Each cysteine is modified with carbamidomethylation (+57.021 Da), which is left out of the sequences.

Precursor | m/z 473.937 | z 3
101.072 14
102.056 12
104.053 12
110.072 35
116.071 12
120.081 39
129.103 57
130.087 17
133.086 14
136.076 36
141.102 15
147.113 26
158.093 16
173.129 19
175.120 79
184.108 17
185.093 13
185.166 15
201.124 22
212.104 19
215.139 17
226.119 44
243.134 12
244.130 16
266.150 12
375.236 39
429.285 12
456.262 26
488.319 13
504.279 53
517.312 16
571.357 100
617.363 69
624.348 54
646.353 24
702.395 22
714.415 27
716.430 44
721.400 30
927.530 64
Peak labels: 175.120 y(1) +R, 456.262 y(4) +PSP, 624.348 y(6) +PA, 721.400 y(7) +P, 158.093 y(1)-NH3, 101.072 immonium Q
Best match: AQSLVISPPAPSPR
Certainty: good, 90%
Modified residues: none
Molecular formula: C63H106N18O19
Explained intensity: 19%
Bond coverage: 4 of 13
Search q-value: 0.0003
Source protein: Proliferation marker protein Ki-67 (MKI67, P46013)
Residues: 573-586
Precursor neutral mass: 1418.789 Da

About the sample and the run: The sample derives from Homo sapiens. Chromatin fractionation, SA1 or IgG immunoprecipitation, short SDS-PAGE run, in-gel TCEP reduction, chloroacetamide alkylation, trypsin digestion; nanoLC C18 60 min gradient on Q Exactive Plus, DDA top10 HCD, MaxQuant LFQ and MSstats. Recorded for this sample: strain: HCT116 RAD21-mAID-mClover OsTIR1; material: chromatin-bound protein immunoprecipitate. Peptides were produced with trypsin as the protease. These are deconvoluted peaks, so an ion of higher charge, the precursor included, can appear at its 1+ m/z.